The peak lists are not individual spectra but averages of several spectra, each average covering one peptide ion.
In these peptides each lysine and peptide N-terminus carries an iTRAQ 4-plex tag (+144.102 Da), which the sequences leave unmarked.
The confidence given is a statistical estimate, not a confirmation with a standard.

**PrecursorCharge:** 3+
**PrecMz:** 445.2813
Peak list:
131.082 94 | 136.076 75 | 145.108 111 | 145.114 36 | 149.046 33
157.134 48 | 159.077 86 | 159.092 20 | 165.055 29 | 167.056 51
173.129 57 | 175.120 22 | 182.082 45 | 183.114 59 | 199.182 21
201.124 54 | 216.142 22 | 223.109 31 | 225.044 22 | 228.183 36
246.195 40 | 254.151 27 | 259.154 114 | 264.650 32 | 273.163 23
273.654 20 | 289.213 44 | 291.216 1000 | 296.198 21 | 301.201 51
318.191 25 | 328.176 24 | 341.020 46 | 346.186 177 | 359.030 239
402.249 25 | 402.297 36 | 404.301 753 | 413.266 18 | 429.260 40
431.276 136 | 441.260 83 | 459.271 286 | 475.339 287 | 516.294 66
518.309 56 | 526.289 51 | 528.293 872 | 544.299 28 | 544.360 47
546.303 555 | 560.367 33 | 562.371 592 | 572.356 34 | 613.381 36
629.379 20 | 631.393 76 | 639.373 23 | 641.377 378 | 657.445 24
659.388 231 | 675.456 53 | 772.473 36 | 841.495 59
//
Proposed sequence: NSLSLLSALK
Estimated probability: 0.99
Elemental formula: C54[13C]6H108N14[15N]2O17
Monoisotopic mass: 1332.8220 Da
Intensity explained: 81%
Cleavages seen: 9 of 9
Peak identities: 291.22 is y1, 528.29 is b4-H2O, 404.30 is y2, 562.37 is y4, 546.30 is b4, 641.38 is b5-H2O, 475.34 is y3, 459.27 is b3, 659.39 is b5, 346.19 is b2, 431.28 is a3, 259.15 is b1, 145.11 is intact tag, 131.08 is SA-CO internal, 159.08 is SA internal, 441.26 is b3-H2O, 631.39 is a5, 841.50 is b7-H2O, 183.11 is SL-H2O internal, 173.13 is SL-CO internal, 518.31 is a4, 201.12 is SL internal, 675.46 is y5, 544.36 is y4-H2O, 772.47 is b6, 318.19 is a2, 657.45 is y5-H2O, 328.18 is b2-H2O

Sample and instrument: Sample source (organism): Plasmodium falciparum. Precursor fragmentation: HCD.